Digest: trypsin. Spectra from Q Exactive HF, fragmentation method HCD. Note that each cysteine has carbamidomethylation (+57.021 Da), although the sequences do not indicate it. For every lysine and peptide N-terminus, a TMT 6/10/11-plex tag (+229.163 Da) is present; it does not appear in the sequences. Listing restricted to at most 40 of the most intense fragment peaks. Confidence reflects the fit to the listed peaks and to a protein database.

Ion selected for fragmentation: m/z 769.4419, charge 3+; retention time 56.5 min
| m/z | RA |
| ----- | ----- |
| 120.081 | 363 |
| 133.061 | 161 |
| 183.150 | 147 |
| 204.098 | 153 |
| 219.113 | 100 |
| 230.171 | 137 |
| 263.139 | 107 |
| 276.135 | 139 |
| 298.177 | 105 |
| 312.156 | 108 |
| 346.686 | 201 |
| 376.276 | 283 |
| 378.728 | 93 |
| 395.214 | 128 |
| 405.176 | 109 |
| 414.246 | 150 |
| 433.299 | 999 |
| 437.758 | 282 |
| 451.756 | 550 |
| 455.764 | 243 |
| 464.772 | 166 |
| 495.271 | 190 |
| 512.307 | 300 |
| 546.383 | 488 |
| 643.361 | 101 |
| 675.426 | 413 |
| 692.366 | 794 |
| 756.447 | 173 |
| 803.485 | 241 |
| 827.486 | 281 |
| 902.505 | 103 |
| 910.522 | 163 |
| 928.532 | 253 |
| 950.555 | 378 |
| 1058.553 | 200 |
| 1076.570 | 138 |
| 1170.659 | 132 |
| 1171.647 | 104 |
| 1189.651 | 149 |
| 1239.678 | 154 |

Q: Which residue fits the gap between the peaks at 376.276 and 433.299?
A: It works out to 57.023, which fits glycine (G) (residue mass 57.021).

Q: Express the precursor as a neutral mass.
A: 2305.304 Da, i.e. (m/z − 1.00728) × 3.

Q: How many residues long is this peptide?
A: 17 amino acid residues.

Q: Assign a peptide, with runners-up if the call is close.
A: TPQSLATLESVFQELGK (confidence 0.99)

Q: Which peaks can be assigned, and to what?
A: imm(F) at 120.081; tag ion at 230.171; FQ internal at 276.135; y1 at 376.276; FQE internal at 405.176; y2 at 433.299; y3 at 546.383; b4 at 643.361; y4 at 675.426; b5 at 756.447; y5 at 803.485; b6 at 827.486; b7-H2O at 910.522; b7 at 928.532; y6 at 950.555; b9 at 1170.659; b10-H2O at 1239.678

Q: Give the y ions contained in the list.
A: y1, y2, y3, y4, y5 and y6.

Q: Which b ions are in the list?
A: b4, b5, b6, b7 and b9.

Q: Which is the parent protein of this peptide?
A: Secretogranin-2 (Scg2, P10362), residues 193 to 209; it is shared, with other genes numbering 1.

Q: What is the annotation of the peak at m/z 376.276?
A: m/z 376.276 is y1: the last residue (K), charge 1+.